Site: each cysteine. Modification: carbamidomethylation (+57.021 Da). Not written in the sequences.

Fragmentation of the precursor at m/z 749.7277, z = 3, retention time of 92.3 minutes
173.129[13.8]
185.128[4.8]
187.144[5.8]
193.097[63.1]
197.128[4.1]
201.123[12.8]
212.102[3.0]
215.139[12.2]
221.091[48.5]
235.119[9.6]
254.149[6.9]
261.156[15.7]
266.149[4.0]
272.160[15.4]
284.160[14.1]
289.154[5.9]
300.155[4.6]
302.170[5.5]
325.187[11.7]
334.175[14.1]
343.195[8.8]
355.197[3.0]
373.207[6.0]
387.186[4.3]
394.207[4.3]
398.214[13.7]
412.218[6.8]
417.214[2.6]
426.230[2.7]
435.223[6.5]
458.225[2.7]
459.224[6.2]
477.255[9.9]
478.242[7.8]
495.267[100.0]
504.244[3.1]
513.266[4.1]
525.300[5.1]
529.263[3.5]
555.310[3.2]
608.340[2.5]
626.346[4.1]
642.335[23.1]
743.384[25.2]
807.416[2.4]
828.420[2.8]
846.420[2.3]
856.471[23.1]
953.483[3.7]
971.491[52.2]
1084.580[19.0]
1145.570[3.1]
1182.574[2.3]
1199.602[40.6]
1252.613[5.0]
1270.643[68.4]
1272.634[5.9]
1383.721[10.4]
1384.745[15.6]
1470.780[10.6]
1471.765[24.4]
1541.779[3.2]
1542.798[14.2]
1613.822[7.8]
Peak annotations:
y2 +NK 261.156
y3 +H 398.214
y4 +P 495.267
y5 +F 642.335
y6 +T 743.384
y7 +L 856.471
y8 +D 971.491
y9 +I 1084.580
y10 +D 1199.602
y11 +A 1270.643
y12 +I 1383.721
y14 +AS 1541.779
b2 +GY 221.091
b3 +L 334.175
b4 +T 435.223
y4-H2O 477.255
y4-NH3 478.242
y8-H2O 953.483
y10-NH3 1182.574
y11-H2O 1252.613
b4-H2O 417.214
b5-H2O 504.244
b12-H2O 1145.570
a2 193.097
internal SL-CO 173.129
internal LA 185.128
internal LT-CO 187.144
internal LT-H2O 197.128
internal SL 201.123
internal LT 215.139
internal PH 235.119
internal SLA-H2O 254.149
internal SLA 272.160
internal LTS-H2O 284.160
internal IAD 300.155
internal LTS 302.170
internal SLAA 343.195
internal TSLA 373.207
internal SIAD 387.186
Proposed peptide: GYLTSLAASIADIDLTFPHNK
P(correct): 0.99
Error: +1.3 ppm | Share of listed intensity explained: 81% | Bonds covered: 15 of 20 | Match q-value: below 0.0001 | From protein: HECT-type E3 ubiquitin transferase (SMACR_06263, A0A8S8ZDN5) | Location: 2270-2290 | Species: Sordaria macrospora | Measured neutral mass: 2246.161 Da | Residues whose order the peaks leave open: G1-Y2, S5-A7, A8-S9, N20-K21

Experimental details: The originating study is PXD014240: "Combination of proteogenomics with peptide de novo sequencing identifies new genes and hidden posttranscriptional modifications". Sample: Sordaria macrospora. Sample details: strain: R19027 (wild type); genotype: wild type; genome: PRJNA391581; material: mycelium; time: 7 days; medium: BMM liquid medium; method: trypsin digestion, pH 8. The digest was prepared with trypsin.